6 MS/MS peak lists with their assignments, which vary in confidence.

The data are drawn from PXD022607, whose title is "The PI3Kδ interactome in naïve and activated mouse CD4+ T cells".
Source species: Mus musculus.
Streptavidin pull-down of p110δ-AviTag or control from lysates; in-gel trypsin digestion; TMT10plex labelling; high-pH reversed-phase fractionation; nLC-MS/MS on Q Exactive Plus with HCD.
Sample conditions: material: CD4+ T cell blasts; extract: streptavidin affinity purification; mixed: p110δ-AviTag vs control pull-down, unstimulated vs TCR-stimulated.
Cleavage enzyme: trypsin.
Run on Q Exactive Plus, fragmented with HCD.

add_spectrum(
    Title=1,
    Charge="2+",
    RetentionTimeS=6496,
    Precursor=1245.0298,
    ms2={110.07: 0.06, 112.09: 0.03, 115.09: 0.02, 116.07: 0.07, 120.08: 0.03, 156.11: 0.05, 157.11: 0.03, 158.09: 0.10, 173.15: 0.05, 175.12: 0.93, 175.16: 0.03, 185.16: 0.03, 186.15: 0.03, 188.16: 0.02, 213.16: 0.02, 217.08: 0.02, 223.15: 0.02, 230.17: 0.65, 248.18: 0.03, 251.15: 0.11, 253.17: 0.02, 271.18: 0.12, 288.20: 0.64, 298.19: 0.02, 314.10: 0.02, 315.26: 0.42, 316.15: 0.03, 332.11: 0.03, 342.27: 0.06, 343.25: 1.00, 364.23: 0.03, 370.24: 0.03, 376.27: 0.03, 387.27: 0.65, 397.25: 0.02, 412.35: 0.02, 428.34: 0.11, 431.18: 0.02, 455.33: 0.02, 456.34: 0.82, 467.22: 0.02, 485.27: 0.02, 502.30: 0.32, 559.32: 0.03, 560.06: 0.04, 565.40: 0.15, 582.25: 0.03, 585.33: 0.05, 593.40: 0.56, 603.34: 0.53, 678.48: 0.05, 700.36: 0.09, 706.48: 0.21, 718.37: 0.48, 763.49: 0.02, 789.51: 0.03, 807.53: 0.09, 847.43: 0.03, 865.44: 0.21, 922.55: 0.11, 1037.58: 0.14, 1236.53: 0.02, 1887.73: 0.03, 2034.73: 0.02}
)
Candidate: not identified

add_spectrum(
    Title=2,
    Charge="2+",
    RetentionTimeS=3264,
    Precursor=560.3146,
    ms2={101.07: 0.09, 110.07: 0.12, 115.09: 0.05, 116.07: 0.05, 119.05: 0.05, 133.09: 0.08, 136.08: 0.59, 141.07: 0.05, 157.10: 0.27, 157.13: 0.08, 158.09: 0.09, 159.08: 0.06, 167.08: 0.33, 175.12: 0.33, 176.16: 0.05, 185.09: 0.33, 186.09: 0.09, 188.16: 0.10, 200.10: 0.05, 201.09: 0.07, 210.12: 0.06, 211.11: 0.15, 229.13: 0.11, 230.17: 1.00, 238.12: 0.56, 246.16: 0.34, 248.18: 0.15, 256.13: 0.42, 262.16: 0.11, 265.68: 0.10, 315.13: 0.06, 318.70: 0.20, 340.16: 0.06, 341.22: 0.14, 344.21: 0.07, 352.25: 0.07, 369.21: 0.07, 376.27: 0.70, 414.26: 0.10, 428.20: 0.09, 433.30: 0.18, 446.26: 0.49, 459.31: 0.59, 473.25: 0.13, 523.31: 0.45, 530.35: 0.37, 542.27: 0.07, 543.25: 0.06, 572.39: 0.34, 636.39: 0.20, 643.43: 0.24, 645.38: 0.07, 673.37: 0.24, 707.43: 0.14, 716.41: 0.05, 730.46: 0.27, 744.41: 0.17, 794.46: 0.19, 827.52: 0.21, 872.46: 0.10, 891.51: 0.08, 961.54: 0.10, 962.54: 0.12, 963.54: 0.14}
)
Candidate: [+42.0106]-SVPSALM[+15.9949]K[+229.1629] (highly likely, 95%)
Modified residues: acetylation on the N-terminus, oxidation on M7 and a TMT 6/10/11-plex tag on K8
Mass error: -5.5 ppm
Cleavages seen: 6 of 7
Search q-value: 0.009
Order not fixed by the main ion series: S1-V2
Ion assignments:
* 211.11 = b2-H2O
* 230.17 = whole tag
* 376.27 = y1
* 414.26 = y6-CH4SO^2
* 446.26 = y6^2
* 459.31 = y2-CH4SO
* 523.31 = y2
* 572.39 = y3-CH4SO
* 636.39 = y3
* 643.43 = y4-CH4SO
* 707.43 = y4
* 730.46 = y5-CH4SO
* 794.46 = y5
* 827.52 = y6-CH4SO
* 891.51 = y6

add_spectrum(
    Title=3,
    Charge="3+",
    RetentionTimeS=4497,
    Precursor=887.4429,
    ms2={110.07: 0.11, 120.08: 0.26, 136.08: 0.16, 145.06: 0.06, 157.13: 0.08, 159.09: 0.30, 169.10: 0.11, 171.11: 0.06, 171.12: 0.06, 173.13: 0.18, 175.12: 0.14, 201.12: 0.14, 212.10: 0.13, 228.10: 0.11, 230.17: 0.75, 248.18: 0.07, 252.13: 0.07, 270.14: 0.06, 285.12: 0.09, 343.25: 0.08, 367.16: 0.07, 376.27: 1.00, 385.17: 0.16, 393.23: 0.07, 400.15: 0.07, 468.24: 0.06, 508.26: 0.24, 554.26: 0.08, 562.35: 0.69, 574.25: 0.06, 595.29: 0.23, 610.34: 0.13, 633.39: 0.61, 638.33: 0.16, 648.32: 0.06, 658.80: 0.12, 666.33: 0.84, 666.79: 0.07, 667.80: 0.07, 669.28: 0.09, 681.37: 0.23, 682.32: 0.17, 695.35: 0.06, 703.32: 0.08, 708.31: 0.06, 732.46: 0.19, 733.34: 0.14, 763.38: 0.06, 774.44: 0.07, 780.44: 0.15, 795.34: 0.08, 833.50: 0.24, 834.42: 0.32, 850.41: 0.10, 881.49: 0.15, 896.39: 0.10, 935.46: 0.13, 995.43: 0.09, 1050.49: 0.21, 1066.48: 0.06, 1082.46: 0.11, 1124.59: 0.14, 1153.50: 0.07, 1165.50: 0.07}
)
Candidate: unknown

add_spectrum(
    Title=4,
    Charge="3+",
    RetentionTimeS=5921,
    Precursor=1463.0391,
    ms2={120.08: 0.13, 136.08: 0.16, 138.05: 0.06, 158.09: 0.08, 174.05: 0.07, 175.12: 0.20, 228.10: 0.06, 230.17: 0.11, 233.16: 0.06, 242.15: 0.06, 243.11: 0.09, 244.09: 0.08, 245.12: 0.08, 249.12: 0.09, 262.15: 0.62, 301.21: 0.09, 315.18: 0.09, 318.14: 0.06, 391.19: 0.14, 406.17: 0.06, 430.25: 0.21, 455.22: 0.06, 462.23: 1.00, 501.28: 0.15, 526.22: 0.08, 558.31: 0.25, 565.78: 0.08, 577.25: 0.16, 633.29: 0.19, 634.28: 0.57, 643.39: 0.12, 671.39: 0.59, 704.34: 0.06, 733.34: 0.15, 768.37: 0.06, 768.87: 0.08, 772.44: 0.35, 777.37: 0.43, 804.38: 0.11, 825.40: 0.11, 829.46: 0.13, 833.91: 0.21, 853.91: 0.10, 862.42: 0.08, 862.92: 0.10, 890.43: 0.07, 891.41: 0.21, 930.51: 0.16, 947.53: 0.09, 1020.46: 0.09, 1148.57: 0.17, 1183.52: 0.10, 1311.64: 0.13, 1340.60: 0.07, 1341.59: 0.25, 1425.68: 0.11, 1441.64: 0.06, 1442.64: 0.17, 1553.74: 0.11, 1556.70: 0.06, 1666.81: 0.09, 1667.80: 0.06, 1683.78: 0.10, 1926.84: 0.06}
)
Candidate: no peptide assigned

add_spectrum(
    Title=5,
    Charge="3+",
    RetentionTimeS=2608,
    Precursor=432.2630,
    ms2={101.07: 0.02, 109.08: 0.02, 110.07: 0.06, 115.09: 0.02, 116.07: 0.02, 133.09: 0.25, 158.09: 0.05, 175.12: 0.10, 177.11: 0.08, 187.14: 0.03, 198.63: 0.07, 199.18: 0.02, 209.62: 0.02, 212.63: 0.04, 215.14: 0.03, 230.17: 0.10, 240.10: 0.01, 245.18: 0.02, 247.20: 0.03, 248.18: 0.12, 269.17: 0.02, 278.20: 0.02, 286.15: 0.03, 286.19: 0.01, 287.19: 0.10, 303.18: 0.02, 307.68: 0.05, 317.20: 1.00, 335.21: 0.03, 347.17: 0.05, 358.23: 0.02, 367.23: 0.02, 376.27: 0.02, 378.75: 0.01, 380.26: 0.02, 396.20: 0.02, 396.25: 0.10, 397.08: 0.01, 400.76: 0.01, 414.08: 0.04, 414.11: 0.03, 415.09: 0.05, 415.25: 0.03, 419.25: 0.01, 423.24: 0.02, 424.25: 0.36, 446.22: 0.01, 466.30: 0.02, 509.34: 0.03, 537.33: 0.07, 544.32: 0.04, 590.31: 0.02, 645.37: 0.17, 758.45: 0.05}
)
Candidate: [+229.1629]-GHIITLQQR (highly likely, 95%)
Modified residues: a TMT 6/10/11-plex tag on the N-terminus
Mass error: -3.7 ppm
Cleavages seen: 7 of 8
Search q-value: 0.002
Order not fixed by the main ion series: L6-Q7
Ion assignments:
* 101.07 = immonium Q
* 110.07 = immonium H
* 158.09 = y1-NH3
* 175.12 = y1
* 212.63 = b2^2
* 230.17 = whole tag
* 269.17 = b3^2
* 286.15 = y2-NH3
* 287.19 = b1
* 303.18 = y2
* 367.23 = b5-H2O^2
* 396.25 = a2
* 424.25 = b2
* 509.34 = a3
* 537.33 = b3
* 544.32 = y4
* 645.37 = y5
* 758.45 = y6

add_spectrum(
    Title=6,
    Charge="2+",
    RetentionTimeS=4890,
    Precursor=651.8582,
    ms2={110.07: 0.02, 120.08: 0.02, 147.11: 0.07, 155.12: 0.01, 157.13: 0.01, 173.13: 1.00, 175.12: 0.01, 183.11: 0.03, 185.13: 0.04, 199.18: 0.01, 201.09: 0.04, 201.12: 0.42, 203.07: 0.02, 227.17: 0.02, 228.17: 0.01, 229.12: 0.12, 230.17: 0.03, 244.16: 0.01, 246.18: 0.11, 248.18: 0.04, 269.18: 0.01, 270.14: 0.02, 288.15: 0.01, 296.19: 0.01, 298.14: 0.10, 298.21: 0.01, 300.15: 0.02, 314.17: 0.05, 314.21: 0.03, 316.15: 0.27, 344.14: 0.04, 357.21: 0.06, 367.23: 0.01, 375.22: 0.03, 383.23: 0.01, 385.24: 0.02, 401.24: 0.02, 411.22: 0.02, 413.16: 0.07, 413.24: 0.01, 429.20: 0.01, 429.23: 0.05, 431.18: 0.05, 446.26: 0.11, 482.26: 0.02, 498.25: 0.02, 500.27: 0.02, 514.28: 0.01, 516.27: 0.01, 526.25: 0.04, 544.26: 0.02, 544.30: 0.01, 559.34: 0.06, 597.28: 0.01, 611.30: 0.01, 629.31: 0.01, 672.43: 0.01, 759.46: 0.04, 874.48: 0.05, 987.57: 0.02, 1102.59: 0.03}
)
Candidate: not identified